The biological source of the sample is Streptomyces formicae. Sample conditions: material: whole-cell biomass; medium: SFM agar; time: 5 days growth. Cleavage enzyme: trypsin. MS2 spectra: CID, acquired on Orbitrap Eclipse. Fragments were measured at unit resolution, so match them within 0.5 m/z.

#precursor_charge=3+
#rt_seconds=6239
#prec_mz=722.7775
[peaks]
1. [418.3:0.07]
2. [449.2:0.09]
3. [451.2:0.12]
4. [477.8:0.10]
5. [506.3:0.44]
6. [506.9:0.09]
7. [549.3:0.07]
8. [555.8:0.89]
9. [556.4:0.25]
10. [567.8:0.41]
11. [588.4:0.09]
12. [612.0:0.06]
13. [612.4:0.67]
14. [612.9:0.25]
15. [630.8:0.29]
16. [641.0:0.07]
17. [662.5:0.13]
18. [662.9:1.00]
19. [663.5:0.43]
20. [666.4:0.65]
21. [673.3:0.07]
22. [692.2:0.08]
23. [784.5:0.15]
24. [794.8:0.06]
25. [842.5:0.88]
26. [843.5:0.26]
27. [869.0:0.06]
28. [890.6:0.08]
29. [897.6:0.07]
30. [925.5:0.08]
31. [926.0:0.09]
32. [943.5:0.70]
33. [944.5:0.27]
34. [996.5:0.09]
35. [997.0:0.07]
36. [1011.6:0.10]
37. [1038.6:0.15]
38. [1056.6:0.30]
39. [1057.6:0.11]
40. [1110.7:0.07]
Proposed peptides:
1. [+304.2071]-LGLPVLGGVLTPTDVIAAR [90%]
PTMs: a TMTpro tag on the N-terminus
Chemical formula: C93[13C]7H173N23[15N]2O27
Calculated mass: 2165.3108 Da
Precursor error: -0.1 ppm
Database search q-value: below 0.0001
From protein: 4-hydroxy-2-oxoglutarate aldolase, 2-dehydro-3-deoxyphosphogluconate aldolase (KY5_2434, A0A291Q768)
Order not fixed by the main ion series: G2-L3, P4-V5, P12-V15
Assignments:
| m/z | ion |
|---|---|
| 418.3 | b1 |
| 477.8 | b7 2+ |
| 506.3 | b8 2+ |
| 555.8 | b9 2+ |
| 588.4 | b3 |
| 612.4 | b10 2+ |
| 662.9 | b11 2+ |
| 692.2 | y14 2+ |
| 784.5 | b5 |
| 842.5 | y8 |
| 843.5 | y8 M+1 |
| 869.0 | b15 2+ |
| 897.6 | b6 |
| 926.0 | b16 2+ |
| 943.5 | y9 |
| 944.5 | y9 M+1 |
| 996.5 | b18 2+ |
| 1011.6 | b8 |
| 1038.6 | y10-H2O |
| 1056.6 | y10 |
| 1057.6 | y10 M+1 |
| 1110.7 | b9 |